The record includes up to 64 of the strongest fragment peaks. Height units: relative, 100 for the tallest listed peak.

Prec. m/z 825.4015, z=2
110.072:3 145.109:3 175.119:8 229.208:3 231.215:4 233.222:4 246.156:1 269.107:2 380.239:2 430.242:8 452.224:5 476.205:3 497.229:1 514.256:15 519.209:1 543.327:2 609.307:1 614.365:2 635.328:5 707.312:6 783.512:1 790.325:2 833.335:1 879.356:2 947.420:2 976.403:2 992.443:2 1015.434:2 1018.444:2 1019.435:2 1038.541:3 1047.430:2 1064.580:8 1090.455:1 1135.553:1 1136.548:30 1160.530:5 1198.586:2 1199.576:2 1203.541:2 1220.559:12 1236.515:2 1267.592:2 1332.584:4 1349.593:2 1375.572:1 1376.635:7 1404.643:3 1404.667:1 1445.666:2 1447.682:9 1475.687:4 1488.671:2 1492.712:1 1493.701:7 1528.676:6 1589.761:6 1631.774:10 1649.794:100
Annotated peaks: none made
Call: no peptide assigned

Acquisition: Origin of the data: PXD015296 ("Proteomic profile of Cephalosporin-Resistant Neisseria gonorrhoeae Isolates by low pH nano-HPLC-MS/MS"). The sample was prepared from Neisseria gonorrhoeae. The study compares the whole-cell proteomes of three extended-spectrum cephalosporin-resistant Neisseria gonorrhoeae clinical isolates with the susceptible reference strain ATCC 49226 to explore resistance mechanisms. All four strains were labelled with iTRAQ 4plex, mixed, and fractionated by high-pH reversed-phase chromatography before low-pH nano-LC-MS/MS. Sample details: material: cells; medium: GC agar; time: 20 h growth; extract: whole-cell lysate, tryptic peptides; itraq channels: reference strain ATCC 49226 (114) and three cephalosporin-resistant clinical isolates (115, 116, 117). The proteins underwent trypsin digestion. Measured on Q Exactive.